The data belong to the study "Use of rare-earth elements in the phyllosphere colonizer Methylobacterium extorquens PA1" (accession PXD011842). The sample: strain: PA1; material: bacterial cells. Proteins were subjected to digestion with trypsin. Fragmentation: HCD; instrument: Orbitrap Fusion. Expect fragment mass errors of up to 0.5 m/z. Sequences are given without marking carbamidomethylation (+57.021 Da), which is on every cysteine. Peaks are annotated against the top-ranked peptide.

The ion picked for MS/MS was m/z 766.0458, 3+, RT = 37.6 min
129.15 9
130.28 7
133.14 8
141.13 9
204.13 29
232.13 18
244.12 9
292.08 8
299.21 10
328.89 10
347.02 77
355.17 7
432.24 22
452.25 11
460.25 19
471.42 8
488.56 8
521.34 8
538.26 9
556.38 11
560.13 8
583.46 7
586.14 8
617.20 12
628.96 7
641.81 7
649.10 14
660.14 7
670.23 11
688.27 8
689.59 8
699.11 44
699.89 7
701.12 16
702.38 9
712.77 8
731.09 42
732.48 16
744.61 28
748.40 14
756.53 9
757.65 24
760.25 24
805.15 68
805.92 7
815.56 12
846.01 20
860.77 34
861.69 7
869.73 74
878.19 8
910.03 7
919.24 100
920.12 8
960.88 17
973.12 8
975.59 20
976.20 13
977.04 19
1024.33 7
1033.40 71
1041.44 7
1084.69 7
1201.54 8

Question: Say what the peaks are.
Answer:
702.38	y7+
815.56	y8+ +L
1041.44	y10+ +PE
521.34	y10++
699.11	y13++ +ARQ
756.53	y14++ +D
805.15	y15++ +P
869.73	y16++ +E
919.24	y17++ +V
975.59	y18++ +I
1033.40	y19++ +D
712.77	y20+++ +A
232.13	b2+ +CA
347.02	b3+ +D
460.25	b4+ +I
688.27	b6+ +VE
129.15	y1-H2O+
244.12	y2-H2O+
860.77	y16-H2O++
910.03	y17-H2O++
670.23	b6-H2O+
732.48	b13-H2O++
133.14	a1+
204.13	a2+
432.24	a4+
760.25	parent-H2O+++

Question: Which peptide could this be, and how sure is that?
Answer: CADIVEPDARQPELPKGSADK (prob. 99%)

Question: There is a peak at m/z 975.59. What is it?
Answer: The peak at m/z 975.59 is assigned to y18++, which represents the last 18 residues (IVEPDARQPELPKGSADK), charge 2+.

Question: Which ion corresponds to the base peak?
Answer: You are looking at y17++ at m/z 919.24, which corresponds to the last 17 residues (VEPDARQPELPKGSADK), charge 2+.